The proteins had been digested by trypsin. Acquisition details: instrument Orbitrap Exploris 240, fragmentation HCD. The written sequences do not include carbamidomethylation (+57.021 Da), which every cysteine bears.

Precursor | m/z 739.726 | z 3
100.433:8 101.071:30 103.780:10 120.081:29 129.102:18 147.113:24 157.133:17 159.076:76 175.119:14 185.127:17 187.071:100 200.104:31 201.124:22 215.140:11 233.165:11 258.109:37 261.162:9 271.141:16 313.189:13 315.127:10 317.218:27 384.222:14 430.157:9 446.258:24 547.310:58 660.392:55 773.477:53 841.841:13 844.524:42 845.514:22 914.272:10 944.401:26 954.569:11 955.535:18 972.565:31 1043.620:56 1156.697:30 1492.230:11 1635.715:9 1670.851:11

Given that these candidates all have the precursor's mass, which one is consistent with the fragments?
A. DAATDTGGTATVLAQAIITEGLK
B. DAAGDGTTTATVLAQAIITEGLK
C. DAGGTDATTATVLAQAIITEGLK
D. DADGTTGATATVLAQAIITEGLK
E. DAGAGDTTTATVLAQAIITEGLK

B
Matching the b and y ions to the spectrum gives 13 for A, 15 for B, 12 for C, 12 for D and 13 for E.

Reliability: very high
Fragment annotation: y1+ +K at 147.113; y3+ +GL at 317.218; y4+ +E at 446.258; y5+ +T at 547.310; y6+ +I at 660.392; y7+ +I at 773.477; y8+ +A at 844.524; y9+ +Q at 972.565; y10+ +A at 1043.620; y11+ +L at 1156.697; b2+ +DA at 187.071; b3+ +A at 258.109; b4+ +G at 315.127; b5+ +D at 430.157; b18+ at 1670.851; y1-H2O+ at 129.102; y9-H2O+ at 954.569; y9-NH3+ at 955.535; b11-H2O+ at 944.401; a2+ at 159.076; internal-LA-CO at 157.133; internal-LA at 185.127; internal-AQ at 200.104; internal-TV at 201.124; internal-IT at 215.140; internal-AQA at 271.141; internal-LAQ at 313.189; internal-LAQA at 384.222; immonium Q at 101.071